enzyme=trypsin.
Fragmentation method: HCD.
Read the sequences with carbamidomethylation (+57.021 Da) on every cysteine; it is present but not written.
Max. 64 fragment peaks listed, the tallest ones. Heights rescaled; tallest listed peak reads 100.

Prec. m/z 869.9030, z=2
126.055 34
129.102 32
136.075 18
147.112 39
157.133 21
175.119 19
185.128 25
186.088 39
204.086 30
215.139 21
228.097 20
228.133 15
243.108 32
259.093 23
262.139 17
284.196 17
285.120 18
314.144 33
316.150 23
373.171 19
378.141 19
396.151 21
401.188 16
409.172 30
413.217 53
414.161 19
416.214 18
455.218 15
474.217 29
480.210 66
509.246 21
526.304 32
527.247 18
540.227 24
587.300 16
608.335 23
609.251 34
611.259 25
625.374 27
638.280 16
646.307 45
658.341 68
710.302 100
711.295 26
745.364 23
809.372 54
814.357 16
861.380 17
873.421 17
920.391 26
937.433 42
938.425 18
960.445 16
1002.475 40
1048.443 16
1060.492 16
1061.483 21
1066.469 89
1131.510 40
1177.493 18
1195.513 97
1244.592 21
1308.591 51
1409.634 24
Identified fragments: 129.102 (y1-H2O+), 147.112 (y1+), 186.088 (b2+), 215.139 (internal TL), 228.133 (internal QV), 243.108 (b3+), 259.093 (internal EE), 262.139 (y2+), 409.172 (y3+), 414.161 (b5-NH3+), 416.214 (y4-CH4SO+), 480.210 (y4+), 527.247 (b6-NH3+), 609.251 (y5+), 646.307 (y6-CH4SO+), 710.302 (y6+), 809.372 (y7+), 861.380 (precursor-NH3++), 920.391 (y8-NH3+), 937.433 (y8+), 1002.475 (y9-CH4SO+), 1048.443 (y9-H2O+), 1066.469 (y9+), 1131.510 (y10-CH4SO+), 1177.493 (y10-H2O+), 1195.513 (y10+), 1244.592 (y11-CH4SO+), 1308.591 (y11+), 1409.634 (y12+)
Best match: ANGSTLEEQVTEAM(+15.99)DK
Confidence: probable, 90%
Elemental formula: C69H115N19O31S | Theoretical neutral mass: 1737.7727 Da | Error: +10.8 ppm | Matched intensity: 57% | Bonds covered: 14 of 15 | Neutral mass: 1737.791 Da